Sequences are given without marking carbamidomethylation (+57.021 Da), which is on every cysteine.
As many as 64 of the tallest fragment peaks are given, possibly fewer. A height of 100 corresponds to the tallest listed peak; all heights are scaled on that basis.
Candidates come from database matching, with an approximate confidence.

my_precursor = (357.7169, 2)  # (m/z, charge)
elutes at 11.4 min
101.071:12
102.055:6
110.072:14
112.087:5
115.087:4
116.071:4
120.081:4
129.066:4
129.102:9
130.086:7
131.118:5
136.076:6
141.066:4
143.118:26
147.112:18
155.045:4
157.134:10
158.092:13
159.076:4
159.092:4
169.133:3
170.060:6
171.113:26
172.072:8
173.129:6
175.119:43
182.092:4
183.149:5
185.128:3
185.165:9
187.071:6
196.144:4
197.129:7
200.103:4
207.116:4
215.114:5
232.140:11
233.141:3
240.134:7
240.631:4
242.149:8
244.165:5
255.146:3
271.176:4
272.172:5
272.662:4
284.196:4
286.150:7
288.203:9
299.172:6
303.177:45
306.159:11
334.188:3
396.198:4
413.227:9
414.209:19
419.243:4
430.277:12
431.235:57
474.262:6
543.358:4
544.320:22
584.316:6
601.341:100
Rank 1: LGLQAGR
Probability: 99%
PTMs: none
Calculated monoisotopic mass: 713.4184 Da
Precursor error: +1.2 ppm
Share of listed intensity explained: 64%
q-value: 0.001
Order not fixed by the main ion series: none
What each peak is: y1 (175.119), y2 (232.140), y3 (303.177), y4 (431.235), y5 (544.320), y5 2+ (272.662), y6 (601.341), b2 (171.113), b3 (284.196), y1-NH3 (158.092), y2-NH3 (215.114), y3-NH3 (286.150), y4-H2O (413.227), y4-NH3 (414.209), y6-NH3 (584.316), a2 (143.118), int AG (129.066), int QA (200.103), int LQ (242.149), int GLQ (299.172), imm(Q) (101.071), imm(R-NH3) (112.087)

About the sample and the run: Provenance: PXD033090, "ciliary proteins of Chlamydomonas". Sample species: Chlamydomonas reinhardtii. The study asks how different transition zone proteins control the protein composition of cilia in Chlamydomonas reinhardtii. Cilia were isolated from wild type and three transition zone mutants (tctn1, cep290, nphp4) and profiled by label-free proteomics. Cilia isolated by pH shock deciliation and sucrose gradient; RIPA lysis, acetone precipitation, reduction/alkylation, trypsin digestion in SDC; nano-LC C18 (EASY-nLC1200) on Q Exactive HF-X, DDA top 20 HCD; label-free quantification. The sample: strain: 21gr (CC-1690, mt+); genotype: wild type; material: cilia. Proteins were cut into peptides with trypsin. The peptide ions were fragmented by HCD.